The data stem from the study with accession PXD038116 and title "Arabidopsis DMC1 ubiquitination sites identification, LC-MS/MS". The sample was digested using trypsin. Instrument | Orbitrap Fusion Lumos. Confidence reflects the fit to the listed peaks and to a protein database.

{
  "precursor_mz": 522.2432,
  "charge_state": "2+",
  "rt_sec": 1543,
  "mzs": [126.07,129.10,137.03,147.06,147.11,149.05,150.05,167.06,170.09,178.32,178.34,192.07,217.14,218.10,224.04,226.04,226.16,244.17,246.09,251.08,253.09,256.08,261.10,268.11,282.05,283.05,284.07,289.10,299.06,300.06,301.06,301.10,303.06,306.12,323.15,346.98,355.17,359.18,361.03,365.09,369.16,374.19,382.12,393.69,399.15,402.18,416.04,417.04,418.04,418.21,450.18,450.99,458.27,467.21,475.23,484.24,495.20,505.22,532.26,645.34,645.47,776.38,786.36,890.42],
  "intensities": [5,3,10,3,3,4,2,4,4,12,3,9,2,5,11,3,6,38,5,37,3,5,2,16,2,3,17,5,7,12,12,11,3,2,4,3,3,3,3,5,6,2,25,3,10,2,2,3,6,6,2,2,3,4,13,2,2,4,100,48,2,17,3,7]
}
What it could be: {"H[Oxidation]NMLGGC[Propionamide]PK": "near certain"}
Mods: oxidation on H1 and propionamide on C7; Calculated mass: 1042.4688 Da; Precursor mass error: +2.9 ppm; Explained intensity: 63%; Neutral mass: 1042.472 Da; Residues whose order the peaks leave open: none
Fragment annotation: a_1 126.07 | y_1-H2O 129.10 | y_1 147.11 | int(NM-CO) 218.10 | y_2-H2O 226.16 | y_2 244.17 | int(NM) 246.09 | b_2-NH3 251.08 | b_2 268.11 | int(GGC[Propionamide]) 289.10 | int(NML) 359.18 | b_3-NH3 382.12 | b_3 399.15 | int(LGGC[Propionamide]) 402.18 | y_3 418.21 | y_4 475.23 | b_4-NH3 495.20 | y_5 532.26 | y_6 645.34 | y_7 776.38 | y_8 890.42